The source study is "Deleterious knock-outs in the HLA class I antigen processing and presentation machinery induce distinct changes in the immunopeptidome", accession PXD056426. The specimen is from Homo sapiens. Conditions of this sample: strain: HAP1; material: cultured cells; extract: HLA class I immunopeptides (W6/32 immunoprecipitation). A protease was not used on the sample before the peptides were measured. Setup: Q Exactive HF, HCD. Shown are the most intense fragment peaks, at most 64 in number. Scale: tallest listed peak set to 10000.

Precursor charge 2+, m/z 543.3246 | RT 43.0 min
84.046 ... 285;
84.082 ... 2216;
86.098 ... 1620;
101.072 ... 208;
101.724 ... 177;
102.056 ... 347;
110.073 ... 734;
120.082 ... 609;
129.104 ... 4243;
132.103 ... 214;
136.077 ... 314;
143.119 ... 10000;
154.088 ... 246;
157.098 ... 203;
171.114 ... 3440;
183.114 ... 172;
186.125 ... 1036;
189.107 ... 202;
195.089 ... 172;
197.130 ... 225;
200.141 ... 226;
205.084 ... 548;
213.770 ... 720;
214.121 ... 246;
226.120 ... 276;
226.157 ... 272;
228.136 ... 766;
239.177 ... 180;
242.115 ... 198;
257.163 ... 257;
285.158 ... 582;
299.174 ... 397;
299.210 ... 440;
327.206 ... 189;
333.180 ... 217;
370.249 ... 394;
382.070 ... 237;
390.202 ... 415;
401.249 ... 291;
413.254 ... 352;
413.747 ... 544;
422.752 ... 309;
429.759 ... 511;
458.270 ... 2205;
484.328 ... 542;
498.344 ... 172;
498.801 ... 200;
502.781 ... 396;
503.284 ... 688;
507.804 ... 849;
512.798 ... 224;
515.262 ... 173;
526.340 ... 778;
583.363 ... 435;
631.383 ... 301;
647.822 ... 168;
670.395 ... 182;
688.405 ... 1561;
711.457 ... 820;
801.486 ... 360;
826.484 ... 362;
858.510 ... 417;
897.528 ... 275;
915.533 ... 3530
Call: AVGGLGKLGKDA, very strong
Chemical formula: C47H84N14O15 | Calculated monoisotopic mass: 1084.6241 Da | Precursor mass error: +9.7 ppm | Explained intensity: 77% | From protein: Dermcidin (DCD, P81605) | Protein positions: 76-87 | Taxon: Homo sapiens
Ions assigned: immonium K-NH3 84.082, immonium L/I 86.098, internal VG-CO 129.104, a2 143.119, internal VG 157.098, b2 171.114, internal GK 186.125, a3 200.141, y2 205.084, internal VGG 214.121, b3 228.136, a4 257.163, b4 285.158, internal LGK 299.210, internal VGGL 327.206, y3 333.180, y4 390.202, y8++ 401.249, y9++ 429.759, y10++ 458.270, b11++ 498.801, y5 503.284, y11++ 507.804, b7 583.363, y6 631.383, y7-H2O 670.395, y7 688.405, y8 801.486, y9 858.510, y10-H2O 897.528, y10 915.533